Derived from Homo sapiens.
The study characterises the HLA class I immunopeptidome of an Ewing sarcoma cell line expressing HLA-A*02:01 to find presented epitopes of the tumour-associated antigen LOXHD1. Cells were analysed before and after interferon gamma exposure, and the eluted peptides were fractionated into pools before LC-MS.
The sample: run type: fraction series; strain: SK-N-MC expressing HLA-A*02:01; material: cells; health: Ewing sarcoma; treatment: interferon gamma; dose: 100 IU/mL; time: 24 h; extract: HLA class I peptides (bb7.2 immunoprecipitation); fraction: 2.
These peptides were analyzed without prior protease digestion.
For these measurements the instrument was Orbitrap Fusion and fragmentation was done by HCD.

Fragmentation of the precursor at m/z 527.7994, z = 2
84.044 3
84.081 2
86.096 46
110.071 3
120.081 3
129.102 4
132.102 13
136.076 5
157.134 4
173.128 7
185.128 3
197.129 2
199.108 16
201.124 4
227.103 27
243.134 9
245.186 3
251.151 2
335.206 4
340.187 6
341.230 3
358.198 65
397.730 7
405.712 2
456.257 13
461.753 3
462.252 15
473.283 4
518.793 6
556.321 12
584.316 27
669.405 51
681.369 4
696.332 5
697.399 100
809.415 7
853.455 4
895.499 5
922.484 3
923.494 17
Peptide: ALRDQIPEL - 99%
Modifications: none
Mass error: +2.3 ppm
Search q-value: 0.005
From protein: Myc proto-oncogene protein (MYC, P01106)
Residues: 391-399
Precursor neutral mass: 1053.584 Da
Labelled peaks: {"y1": 132.102, "y3": 358.198, "b2": 185.128, "b3": 341.230, "b4": 456.257, "b5": 584.316, "b6": 697.399, "b7^2": 397.730, "b8": 923.494, "b8^2": 462.252, "y2-H2O": 243.134, "y3-H2O": 340.187, "a2": 157.134, "a5": 556.321, "a6": 669.405, "a8": 895.499, "precursor-H2O^2": 518.793, "internal PE-CO": 199.108, "internal PE": 227.103, "imm E-H2O": 84.044, "imm L/I": 86.096}